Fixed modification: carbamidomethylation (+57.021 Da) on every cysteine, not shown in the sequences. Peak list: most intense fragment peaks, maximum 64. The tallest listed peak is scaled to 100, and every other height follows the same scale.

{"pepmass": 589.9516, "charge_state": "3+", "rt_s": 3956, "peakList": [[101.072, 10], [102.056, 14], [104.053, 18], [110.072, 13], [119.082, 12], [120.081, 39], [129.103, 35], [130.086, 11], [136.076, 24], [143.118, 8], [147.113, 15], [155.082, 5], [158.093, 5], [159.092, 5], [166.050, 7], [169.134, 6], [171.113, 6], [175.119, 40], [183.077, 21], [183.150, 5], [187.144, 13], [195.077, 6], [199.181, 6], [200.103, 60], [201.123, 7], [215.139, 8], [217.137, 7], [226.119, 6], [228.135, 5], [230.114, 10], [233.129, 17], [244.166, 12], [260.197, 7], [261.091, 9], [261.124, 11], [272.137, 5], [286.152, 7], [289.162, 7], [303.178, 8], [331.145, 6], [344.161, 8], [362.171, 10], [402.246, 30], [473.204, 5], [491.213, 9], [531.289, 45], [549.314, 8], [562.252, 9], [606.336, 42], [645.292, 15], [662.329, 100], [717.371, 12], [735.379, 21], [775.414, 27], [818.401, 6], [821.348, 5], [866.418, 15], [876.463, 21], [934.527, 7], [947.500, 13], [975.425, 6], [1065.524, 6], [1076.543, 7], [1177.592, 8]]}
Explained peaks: 101.072 [immonium Q] | 102.056 [immonium E] | 104.053 [immonium M] | 136.076 [immonium Y] | 158.093 [y_1-NH3] | 175.119 [y_1] | 183.077 [b_2-NH3] | 187.144 [int(TI-CO)] | 200.103 [b_2] | 215.139 [int(TI)] | 228.135 [int(VQ)] | 233.129 [int(PY-CO)] | 261.091 [int(ME)] | 261.124 [int(PY)] | 286.152 [y_2-NH3] | 303.178 [y_2] | 331.145 [b_3] | 344.161 [int(PYT-H2O)] | 362.171 [int(PYT)] | 402.246 [y_3] | 491.213 [int(PYTE)] | 531.289 [y_4] | 562.252 [int(PYTEA)] | 662.329 [y_5] | 775.414 [y_6] | 821.348 [b_7] | 876.463 [y_7] | 947.500 [y_8] | 975.425 [b_9-H2O] | 1076.543 [y_9] | 1177.592 [y_10]
Best candidate: AQMPYTEATIMEVQR - 99%
Modifications: none
Calculated monoisotopic mass: 1766.8331 Da
Explained intensity: 60%
Protein's organism: Homo sapiens
Stretches of unproven order: A1-Q2, P4-Y5

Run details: The sample was obtained from Homo sapiens. Recorded for this sample: material: bladder tissue; method: LC-MS/MS, Q Exactive HF. The proteins underwent trypsin digestion. Which fragmentation method? HCD.